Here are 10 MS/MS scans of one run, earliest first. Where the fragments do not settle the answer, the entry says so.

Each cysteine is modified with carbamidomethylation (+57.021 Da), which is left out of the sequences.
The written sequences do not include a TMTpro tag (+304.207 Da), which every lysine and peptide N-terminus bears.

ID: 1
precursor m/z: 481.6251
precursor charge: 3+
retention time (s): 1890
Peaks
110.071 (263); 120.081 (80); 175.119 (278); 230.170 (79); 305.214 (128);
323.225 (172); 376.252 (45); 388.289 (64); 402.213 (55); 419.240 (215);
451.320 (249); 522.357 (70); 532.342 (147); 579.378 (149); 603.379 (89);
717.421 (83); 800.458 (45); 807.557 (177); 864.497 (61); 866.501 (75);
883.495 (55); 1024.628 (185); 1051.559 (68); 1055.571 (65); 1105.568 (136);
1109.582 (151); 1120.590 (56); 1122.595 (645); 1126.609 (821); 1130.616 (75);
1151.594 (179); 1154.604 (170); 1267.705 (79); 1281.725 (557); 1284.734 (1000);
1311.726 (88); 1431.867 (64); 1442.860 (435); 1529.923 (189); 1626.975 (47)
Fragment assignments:
1442.860  p
175.119  y1
419.240  y3
1024.628  b4
305.214  tag ion
120.081  immonium F
402.213  y3-NH3
376.252  b1
ID: AKSEPFR
Est. probability: 30%
Neutral mass: 1441.853 Da

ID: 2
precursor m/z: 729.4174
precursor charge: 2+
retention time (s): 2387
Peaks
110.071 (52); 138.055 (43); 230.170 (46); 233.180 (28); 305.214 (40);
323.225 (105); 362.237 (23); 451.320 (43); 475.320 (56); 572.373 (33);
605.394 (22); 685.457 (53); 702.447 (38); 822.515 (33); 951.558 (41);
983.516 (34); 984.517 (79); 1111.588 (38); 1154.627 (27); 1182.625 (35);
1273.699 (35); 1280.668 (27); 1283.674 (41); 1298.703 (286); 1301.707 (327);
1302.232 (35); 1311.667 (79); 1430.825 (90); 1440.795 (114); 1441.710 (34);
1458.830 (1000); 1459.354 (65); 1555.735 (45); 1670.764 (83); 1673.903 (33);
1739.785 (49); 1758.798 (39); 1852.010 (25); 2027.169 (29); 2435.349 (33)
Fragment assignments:
475.320  b2
451.320  y1
305.214  tag ion
983.516  y6
572.373  b3
362.237  b1
ID: GLPSSTCK
Est. probability: 90%
Taxon: Rattus norvegicus | Neutral mass: 1456.820 Da | Residues whose order the peaks leave open: S4-C7

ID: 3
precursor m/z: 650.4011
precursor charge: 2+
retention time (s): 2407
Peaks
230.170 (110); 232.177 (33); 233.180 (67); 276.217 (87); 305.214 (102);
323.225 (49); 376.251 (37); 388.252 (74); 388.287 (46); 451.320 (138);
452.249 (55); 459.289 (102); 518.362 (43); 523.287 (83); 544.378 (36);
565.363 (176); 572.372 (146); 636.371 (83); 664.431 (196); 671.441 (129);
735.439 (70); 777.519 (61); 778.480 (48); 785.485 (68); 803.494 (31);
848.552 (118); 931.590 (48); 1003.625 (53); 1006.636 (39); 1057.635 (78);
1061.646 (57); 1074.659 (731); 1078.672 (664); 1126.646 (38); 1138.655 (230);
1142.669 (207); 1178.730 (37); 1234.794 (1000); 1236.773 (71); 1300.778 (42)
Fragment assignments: none
ID: not identified
Neutral mass: 1298.788 Da

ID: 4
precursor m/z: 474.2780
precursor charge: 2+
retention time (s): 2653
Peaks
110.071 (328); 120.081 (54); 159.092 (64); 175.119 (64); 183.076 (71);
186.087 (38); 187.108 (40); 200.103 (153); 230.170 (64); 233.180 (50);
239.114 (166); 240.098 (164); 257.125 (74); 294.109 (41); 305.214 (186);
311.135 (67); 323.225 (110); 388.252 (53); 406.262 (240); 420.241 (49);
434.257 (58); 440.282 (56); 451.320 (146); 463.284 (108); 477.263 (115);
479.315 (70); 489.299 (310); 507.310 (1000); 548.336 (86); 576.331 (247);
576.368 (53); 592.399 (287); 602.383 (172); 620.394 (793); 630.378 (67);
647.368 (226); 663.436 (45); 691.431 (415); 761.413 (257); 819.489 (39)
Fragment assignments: none
ID: no confident match
Neutral mass: 946.541 Da

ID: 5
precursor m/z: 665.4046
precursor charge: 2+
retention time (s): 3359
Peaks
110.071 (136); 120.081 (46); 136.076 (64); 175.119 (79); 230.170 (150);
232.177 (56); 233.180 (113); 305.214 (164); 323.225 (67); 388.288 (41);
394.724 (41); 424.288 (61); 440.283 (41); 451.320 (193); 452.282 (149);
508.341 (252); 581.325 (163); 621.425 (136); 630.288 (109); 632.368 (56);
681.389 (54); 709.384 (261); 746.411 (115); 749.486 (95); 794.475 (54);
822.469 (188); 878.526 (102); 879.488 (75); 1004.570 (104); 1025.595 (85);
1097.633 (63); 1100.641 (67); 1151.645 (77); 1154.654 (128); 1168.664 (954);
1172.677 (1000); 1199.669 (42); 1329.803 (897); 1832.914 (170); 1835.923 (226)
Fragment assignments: none
ID: unknown
Neutral mass: 1328.795 Da

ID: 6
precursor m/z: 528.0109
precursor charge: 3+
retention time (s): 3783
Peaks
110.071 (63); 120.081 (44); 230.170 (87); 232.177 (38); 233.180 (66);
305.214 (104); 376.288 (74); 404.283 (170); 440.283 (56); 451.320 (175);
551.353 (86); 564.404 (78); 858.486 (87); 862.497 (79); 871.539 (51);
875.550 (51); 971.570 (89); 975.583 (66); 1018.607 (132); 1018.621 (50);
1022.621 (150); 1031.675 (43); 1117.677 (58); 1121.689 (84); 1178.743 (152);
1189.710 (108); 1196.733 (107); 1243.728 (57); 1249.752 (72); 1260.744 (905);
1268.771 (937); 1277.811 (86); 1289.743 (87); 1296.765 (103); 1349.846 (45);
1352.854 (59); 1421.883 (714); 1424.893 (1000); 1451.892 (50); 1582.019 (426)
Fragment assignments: none
ID: none found
Neutral mass: 1581.011 Da

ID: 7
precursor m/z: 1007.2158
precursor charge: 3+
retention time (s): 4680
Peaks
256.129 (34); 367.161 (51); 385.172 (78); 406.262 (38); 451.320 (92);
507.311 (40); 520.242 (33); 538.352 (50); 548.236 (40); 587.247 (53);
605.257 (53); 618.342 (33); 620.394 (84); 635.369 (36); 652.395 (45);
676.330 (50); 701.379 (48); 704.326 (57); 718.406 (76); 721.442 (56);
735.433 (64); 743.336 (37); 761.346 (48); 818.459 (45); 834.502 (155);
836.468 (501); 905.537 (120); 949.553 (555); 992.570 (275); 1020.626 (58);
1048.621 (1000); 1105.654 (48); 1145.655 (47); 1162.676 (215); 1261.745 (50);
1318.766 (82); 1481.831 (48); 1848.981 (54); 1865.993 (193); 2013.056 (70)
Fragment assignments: none
ID: no reliable match
Neutral mass: 3018.626 Da

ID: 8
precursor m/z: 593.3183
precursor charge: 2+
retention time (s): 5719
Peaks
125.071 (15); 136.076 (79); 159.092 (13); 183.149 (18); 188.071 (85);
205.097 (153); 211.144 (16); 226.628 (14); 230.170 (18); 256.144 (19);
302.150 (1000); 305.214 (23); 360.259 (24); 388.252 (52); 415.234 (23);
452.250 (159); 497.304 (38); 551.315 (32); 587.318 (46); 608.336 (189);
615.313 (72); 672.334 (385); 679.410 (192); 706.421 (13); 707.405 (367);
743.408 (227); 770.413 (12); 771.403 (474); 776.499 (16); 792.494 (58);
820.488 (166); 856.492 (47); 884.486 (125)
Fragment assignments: none
ID: unidentified
Neutral mass: 1184.622 Da

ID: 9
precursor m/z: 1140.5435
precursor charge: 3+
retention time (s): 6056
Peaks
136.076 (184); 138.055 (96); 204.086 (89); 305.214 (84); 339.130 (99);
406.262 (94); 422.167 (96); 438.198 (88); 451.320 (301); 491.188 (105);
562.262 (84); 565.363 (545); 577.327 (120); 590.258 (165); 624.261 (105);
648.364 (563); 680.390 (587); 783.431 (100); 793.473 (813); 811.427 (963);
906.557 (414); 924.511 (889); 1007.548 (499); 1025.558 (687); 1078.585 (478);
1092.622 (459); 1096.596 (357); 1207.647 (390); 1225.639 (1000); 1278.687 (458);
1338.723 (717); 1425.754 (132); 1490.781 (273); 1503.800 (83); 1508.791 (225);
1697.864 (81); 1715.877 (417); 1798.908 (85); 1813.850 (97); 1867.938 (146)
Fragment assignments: none
ID: no reliable match
Neutral mass: 3418.609 Da

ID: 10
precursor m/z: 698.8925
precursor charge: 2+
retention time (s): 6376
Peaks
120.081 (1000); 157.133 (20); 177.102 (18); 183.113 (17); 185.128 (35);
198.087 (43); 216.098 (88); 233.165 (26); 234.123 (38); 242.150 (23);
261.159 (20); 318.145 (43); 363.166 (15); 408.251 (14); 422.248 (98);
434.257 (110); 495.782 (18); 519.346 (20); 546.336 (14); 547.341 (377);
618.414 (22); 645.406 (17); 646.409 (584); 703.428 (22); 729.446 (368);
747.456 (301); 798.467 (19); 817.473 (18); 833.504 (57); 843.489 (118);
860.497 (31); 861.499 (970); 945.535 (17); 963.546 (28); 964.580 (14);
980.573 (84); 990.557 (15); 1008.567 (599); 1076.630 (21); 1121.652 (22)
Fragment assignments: none
ID: no peptide assigned
Neutral mass: 1395.770 Da

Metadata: Derived from Rattus norvegicus. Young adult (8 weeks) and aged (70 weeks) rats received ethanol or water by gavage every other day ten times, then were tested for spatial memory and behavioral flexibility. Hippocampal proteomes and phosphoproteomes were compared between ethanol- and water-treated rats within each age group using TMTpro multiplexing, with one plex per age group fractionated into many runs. Conditions of this sample: material: hippocampus; time: aged (70 weeks old at start); tmt mix: ethanol gavage and water gavage rats; fraction: 10. Digestion enzyme: trypsin. Run on Q Exactive HF.